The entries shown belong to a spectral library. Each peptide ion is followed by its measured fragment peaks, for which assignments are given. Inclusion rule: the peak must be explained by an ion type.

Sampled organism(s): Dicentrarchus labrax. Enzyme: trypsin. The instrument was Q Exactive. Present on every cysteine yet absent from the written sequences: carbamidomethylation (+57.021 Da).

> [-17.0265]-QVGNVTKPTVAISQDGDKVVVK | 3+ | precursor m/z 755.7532
157.134=151 (AI-CO internal)
172.072=150 (GN internal)
183.113=123 (a2)
185.128=110 (AI internal)
216.098=133 (SQ internal)
246.181=341 (y2)
298.176=110 (PTV internal)
345.249=189 (y3)
354.177=231 (a4)
369.213=218 (PTVA internal)
382.171=404 (b4)
416.177=128 (DGDK internal)
426.271=172 (VTKP internal)
430.249=116 (y8^2+)
444.317=157 (y4)
453.245=209 (a5)
481.241=915 (b5)
495.274=127 (b10-H2O^2+)
537.793=182 (y10^2+)
564.277=167 (b6-H2O)
565.260=178 (b6-NH3)
572.414=218 (y5)
582.288=474 (b6)
744.460=412 (y7)
778.439=165 (y15^2+)
859.488=988 (y8)
890.472=220 (b9-H2O)
908.482=341 (b9)
970.521=335 (y9-NH3)
987.549=182 (y9)
1007.552=397 (b10)
1056.566=111 (y10-H2O)
1057.558=165 (y10-NH3)
1060.575=116 (b11-H2O)
1074.578=999 (y10)
1078.589=600 (b11)
1187.662=164 (y11)
1258.702=95 (y12)
Assignment confidence: 99%